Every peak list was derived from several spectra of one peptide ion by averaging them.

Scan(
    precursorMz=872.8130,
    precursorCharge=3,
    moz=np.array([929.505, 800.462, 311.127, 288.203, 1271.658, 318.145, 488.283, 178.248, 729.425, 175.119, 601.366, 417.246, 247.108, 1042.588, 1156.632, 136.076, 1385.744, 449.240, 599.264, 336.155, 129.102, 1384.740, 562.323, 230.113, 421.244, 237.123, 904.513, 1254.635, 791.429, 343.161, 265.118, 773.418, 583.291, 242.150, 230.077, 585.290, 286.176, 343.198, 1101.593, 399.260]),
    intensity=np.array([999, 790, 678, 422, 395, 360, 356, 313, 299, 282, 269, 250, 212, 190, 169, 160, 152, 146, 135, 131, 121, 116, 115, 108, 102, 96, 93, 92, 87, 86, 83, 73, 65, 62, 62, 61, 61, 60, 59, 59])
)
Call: YTALLTQIQSLIDNLEAQLAEIR
P(correct): 0.99
Could also be: nothing close
Elemental formula: C116H194N30O38 | Theoretical neutral mass: 2615.4170 Da | Bonds covered: 18 of 22 | Protein: Keratin, type I cytoskeletal 39 (KRT39, Q6A163) | Position in protein: 347-369 | Stretches of unproven order: Y1-T2, T6-Q7, Q9-L11
Assigned peaks:
  136.076 Y immonium
  175.119 y1
  230.077 int(DN)
  230.113 int(TQ)
  237.123 a2
  242.150 int(QI)
  247.108 b2-H2O
  265.118 b2
  286.176 int(TAL)
  288.203 y2
  318.145 b3-H2O
  336.155 b3
  343.161 int(IDN)
  343.198 int(LTQ)
  399.260 int(TALL)
  417.246 y3
  421.244 a4
  449.240 b4
  488.283 y4
  562.323 b5
  601.366 y5
  729.425 y6
  773.418 b7-H2O
  791.429 b7
  800.462 y7
  904.513 b8
  929.505 y8
  1042.588 y9
  1101.593 b10-H2O
  1156.632 y10
  1254.635 y11-NH3
  1271.658 y11
  1384.740 y12
  1385.744 y12 iso1

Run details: The origin of the sample is Homo sapiens. Dissociation method: HCD.